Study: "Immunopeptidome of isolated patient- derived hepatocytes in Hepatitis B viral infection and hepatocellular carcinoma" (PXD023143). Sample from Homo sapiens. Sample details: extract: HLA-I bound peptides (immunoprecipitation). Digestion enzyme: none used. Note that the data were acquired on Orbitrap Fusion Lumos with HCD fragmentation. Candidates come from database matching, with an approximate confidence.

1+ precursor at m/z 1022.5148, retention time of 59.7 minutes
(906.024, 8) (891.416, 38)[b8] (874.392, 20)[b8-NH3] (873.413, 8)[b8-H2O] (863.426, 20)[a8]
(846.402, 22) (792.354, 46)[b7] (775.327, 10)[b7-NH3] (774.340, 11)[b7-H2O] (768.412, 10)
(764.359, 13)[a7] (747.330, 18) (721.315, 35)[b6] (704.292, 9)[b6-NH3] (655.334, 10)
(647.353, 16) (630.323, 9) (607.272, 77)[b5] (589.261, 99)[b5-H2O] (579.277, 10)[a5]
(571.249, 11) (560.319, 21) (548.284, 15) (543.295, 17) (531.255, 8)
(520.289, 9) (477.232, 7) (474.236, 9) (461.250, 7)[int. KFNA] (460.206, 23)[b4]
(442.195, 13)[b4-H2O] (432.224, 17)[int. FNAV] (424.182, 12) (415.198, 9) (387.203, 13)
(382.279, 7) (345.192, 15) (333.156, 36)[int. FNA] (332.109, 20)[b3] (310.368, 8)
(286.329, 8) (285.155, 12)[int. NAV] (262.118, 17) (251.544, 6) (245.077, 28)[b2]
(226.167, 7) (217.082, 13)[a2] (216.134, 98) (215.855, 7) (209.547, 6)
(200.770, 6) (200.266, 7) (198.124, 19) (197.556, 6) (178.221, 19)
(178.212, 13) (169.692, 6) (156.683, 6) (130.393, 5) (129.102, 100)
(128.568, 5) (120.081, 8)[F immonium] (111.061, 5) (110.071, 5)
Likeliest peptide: DESKFNAVL (confident, 99%)
Modified residues: none; Formula: C45H71N11O16; Theoretical neutral mass: 1021.5080 Da; Explained intensity: 48%; Bonds covered: 7 of 8; Protein match: Annexin A11 (ANXA11, P50995); Organism: Homo sapiens; Measured neutral mass: 1021.508 Da; Order not shown by the fragments: D1-E2